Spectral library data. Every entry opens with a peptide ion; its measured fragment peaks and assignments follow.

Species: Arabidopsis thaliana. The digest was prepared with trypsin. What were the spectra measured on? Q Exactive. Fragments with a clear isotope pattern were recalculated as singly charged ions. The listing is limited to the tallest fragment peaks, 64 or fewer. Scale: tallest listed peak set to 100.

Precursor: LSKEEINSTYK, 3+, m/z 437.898
129.10 100 y1-H2O
130.09 8 y1-NH3
136.08 19 imm(Y)
143.45 2
147.11 28 y1
157.13 2
158.33 3
161.74 2
166.87 3
170.12 2
171.11 3
173.13 8 a2
175.12 5
175.28 3
197.13 18
201.08 4
204.08 2
215.14 33 int(EI-CO)
216.13 28 int(SK)
241.08 3
242.15 5
243.13 6 int(EI)
260.13 3
262.15 25
308.16 4
310.18 36 y2
327.17 4 int(SKE-H2O)
329.22 4 b3
336.70 31
338.21 4
345.18 7 int(SKE)
362.02 4
385.20 3
387.22 4
391.19 40
411.22 17 y3
440.25 7 b4-H2O
445.75 7
472.27 4
498.25 70 y4
502.22 25
519.25 60
547.28 5 y9-H2O²⁺
547.77 20 y9-NH3²⁺
559.31 11 a5
582.29 4
587.30 46 b5
590.80 4 y10-H2O²⁺
591.29 26 y10-NH3²⁺
596.31 4
612.30 53 y5
632.34 88
689.43 5
725.38 7 y6
854.42 38 y7
947.44 6
948.43 5
965.46 9 y8-H2O
966.44 11 y8-NH3
983.47 100 y8
1033.45 5
1111.56 11 y9
1198.59 88 y10
1358.53 5
Posterior probability: 0.99

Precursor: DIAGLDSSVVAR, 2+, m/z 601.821
131.54 1
136.08 2
139.18 1
156.10 2
163.94 2
171.15 2
173.13 2
201.12 62 a2
229.12 27 b2
229.13 2 y2-NH3
247.75 3
247.76 2
263.66 2
263.89 2
270.14 2
292.60 2
300.15 3 b3
328.69 2
331.68 2
345.22 5 y3
346.42 2
357.18 18 b4
421.47 2
440.37 3
531.32 9 y5
566.58 2
612.82 2
618.36 36 y6
672.39 5
716.37 2
733.38 67 y7
746.94 2
761.38 10
846.46 14 y8
896.38 2
903.49 81 y9
974.53 100 y10
1173.41 3
Posterior probability: 0.99

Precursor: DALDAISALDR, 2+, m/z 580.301
151.46 4
158.67 4
162.90 4
170.32 4
175.12 5 y1
187.07 12 b2
264.58 5
300.16 12 b3
309.19 5
333.25 5
434.32 6
442.09 11
486.22 8 b5
516.24 6
531.01 6
561.30 78 y5
634.06 6
674.38 39 y6
745.42 37 y7
860.45 100 y8
931.87 7
1025.88 7
1036.83 7
1184.68 8
Posterior probability: 0.99

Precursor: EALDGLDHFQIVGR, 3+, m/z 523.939
120.08 11 imm(F)
136.08 5
147.11 3
155.08 5
157.13 2
159.08 6
171.11 3 int(GL)
171.15 4
173.09 20 a2
175.12 5 y1
183.08 14 b2-H2O
183.11 3
185.16 4
188.07 3
199.18 31
201.09 11 b2
227.17 14
229.12 11 int(LD)
232.14 15 y2
233.16 7
234.14 3
238.12 2
253.09 5 int(DH)
261.16 2
268.16 3
286.14 3 int(LDG)
296.16 3 b3-H2O
302.06 3
326.24 2
326.81 2
331.21 22 y3
395.20 3
400.16 4 int(DHF)
441.06 7
444.29 13 y4
510.52 2
538.23 4
542.80 5 y9²⁺
548.12 3
563.30 3
572.35 21 y5
620.81 5
628.34 3
650.35 5
658.39 17
661.36 3
662.37 10
719.42 59 y6
721.39 20
744.61 3
758.41 50
787.43 36
819.41 5
820.46 27
827.44 6
856.48 36 y7
872.46 6
932.48 3
934.49 13
971.50 41 y8
1141.61 91 y10
1238.62 27 y11-H2O
1256.64 100 y11
1369.71 30 y12
Posterior probability: 0.99